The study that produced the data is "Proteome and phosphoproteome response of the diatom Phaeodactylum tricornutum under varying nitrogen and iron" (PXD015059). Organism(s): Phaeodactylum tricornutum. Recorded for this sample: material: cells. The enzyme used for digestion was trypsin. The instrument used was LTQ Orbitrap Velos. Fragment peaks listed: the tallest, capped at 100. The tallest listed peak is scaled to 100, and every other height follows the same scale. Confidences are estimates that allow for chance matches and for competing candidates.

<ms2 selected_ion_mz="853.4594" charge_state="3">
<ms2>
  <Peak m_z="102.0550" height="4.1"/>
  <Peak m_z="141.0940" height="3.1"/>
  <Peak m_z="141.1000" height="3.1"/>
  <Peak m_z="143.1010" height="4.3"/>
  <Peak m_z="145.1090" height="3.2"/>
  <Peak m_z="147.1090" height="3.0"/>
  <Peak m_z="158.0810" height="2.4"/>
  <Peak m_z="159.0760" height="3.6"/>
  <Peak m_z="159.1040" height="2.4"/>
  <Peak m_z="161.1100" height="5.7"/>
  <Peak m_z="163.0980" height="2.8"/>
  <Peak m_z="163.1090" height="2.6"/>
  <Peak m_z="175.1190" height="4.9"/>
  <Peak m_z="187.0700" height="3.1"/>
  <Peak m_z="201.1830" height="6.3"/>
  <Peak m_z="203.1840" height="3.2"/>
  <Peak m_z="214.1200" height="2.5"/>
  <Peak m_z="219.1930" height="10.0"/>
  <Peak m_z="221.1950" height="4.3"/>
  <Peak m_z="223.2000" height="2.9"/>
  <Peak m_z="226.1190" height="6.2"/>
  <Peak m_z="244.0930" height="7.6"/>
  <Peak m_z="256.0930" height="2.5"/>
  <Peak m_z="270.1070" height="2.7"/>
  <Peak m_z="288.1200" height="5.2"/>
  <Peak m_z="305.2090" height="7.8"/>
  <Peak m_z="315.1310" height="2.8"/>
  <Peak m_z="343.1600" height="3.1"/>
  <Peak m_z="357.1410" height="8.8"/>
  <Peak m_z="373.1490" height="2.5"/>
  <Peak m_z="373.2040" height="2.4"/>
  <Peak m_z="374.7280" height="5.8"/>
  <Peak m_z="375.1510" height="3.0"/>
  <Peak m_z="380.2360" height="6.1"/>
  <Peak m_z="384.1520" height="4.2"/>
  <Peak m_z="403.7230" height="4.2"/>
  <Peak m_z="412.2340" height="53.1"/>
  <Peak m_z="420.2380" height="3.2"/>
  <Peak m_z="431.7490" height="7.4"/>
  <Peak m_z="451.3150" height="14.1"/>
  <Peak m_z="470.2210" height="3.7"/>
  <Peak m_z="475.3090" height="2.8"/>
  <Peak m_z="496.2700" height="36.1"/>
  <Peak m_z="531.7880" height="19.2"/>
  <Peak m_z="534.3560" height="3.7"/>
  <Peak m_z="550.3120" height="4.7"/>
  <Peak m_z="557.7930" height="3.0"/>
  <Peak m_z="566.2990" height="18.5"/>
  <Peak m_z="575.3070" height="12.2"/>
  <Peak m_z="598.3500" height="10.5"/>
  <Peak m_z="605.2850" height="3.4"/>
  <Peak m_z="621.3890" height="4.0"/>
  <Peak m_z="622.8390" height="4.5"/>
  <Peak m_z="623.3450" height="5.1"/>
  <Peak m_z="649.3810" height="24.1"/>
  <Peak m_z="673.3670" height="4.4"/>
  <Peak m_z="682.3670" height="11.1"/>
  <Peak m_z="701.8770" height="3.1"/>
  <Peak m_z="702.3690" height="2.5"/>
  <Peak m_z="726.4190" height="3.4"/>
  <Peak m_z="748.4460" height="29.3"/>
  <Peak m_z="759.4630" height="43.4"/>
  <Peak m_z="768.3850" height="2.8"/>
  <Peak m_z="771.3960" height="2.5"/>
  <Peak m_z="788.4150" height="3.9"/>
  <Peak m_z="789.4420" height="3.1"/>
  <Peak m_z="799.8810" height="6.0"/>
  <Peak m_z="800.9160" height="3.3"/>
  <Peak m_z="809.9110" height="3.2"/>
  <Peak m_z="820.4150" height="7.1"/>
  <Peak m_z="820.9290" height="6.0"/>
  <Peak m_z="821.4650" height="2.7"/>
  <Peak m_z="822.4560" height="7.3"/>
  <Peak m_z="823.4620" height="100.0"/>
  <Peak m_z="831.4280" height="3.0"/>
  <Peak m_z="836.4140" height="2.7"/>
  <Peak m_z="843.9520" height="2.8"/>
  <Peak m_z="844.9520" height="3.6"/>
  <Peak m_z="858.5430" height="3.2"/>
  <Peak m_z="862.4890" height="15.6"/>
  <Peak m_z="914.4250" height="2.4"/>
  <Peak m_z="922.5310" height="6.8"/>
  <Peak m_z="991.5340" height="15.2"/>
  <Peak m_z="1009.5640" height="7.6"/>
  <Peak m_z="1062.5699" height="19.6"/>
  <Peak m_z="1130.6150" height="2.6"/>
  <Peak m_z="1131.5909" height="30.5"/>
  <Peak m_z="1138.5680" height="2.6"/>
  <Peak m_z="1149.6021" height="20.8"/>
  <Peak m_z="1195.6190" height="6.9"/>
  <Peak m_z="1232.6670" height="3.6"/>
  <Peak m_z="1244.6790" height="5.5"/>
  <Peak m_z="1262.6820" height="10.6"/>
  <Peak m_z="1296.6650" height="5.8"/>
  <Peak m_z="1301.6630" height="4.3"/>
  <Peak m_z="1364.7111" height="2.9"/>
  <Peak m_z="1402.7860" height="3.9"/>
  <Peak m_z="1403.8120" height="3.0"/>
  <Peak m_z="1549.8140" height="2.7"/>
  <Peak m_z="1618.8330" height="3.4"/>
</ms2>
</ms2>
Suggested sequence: [iTRAQ8plex]-GSTVVNEASLTGESVPQM[Oxidation]K[iTRAQ8plex]
Match probability: 99%
Not ruled out: nothing close
Formula: C94[13C]14H184N28[15N]2O38S | Theoretical neutral mass: 2557.3519 Da | Bonds covered: 15 of 18 | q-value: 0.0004 | Observed mass: 2557.356 Da | Order taken from the database: G1-T3, G12-E13
Assigned peaks: {"immonium E": 102.0550, "internal-AS": 159.0760, "internal-GE": 187.0700, "internal-VN": 214.1200, "internal-PQ": 226.1190, "internal-NE": 244.0930, "internal-EAS-H2O": 270.1070, "internal-EAS": 288.1200, "whole tag": 305.2090, "internal-NEA": 315.1310, "internal-VNE": 343.1600, "internal-ASLT": 373.2040, "internal-TGES": 375.1510, "y4-CH4SO²⁺": 380.2360, "y4-NH3²⁺": 403.7230, "y4²⁺": 412.2340, "y1": 451.3150, "y2-CH4SO": 534.3560, "b3": 550.3120, "y2": 598.3500, "a4": 621.3890, "b4": 649.3810, "y3": 726.4190, "b5": 748.4460, "y4-CH4SO": 759.4630, "y4": 823.4620, "b6": 862.4890, "y5": 922.5310, "b7": 991.5340, "y6": 1009.5640, "b8": 1062.5699, "b9-H2O": 1131.5909, "b9": 1149.6021, "y8": 1195.6190, "y9-CH4SO": 1232.6670, "b10-H2O": 1244.6790, "b10": 1262.6820, "y9": 1296.6650, "b13": 1549.8140, "b14-H2O": 1618.8330}